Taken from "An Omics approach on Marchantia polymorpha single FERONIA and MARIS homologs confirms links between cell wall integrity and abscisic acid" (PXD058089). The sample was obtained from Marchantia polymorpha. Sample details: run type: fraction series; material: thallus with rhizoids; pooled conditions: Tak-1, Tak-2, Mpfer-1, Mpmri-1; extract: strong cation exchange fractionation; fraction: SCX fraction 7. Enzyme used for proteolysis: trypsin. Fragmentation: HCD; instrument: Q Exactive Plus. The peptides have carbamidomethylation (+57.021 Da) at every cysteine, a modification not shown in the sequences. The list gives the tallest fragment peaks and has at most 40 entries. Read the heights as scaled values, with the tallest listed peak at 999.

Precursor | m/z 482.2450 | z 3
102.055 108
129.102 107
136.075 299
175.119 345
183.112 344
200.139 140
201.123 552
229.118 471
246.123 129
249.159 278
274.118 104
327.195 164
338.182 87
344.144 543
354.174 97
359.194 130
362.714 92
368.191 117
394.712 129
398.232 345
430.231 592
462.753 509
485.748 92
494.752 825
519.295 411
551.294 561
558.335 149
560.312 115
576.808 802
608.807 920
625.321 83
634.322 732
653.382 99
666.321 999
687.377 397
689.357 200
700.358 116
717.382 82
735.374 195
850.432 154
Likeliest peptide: LDDLEAAPAAM(ox)RR
Conf.: 99%
Lower-ranked matches: none found
PTMs: oxidation on M11; Molecular formula: C59H101N19O21S; Precursor error: -0.6 ppm; Intensity explained: 76%; Measured neutral mass: 1443.713 Da; Order taken from the database: P8-R12
Peaks accounted for: 102.055 -> immonium E, 175.119 -> y1, 201.123 -> a2, 229.118 -> b2, 327.195 -> y6-CH4SO^2+, 344.144 -> b3, 359.194 -> y6^2+, 362.714 -> y7-CH4SO^2+, 394.712 -> y7^2+, 398.232 -> y8-CH4SO^2+, 430.231 -> y8^2+, 462.753 -> y9-CH4SO^2+, 485.748 -> y9-H2O^2+, 494.752 -> y9^2+, 519.295 -> y10-CH4SO^2+, 551.294 -> y10^2+, 576.808 -> y11-CH4SO^2+, 608.807 -> y11^2+, 634.322 -> y12-CH4SO^2+, 653.382 -> y6-CH4SO, 666.321 -> y12^2+, 700.358 -> y6-NH3, 717.382 -> y6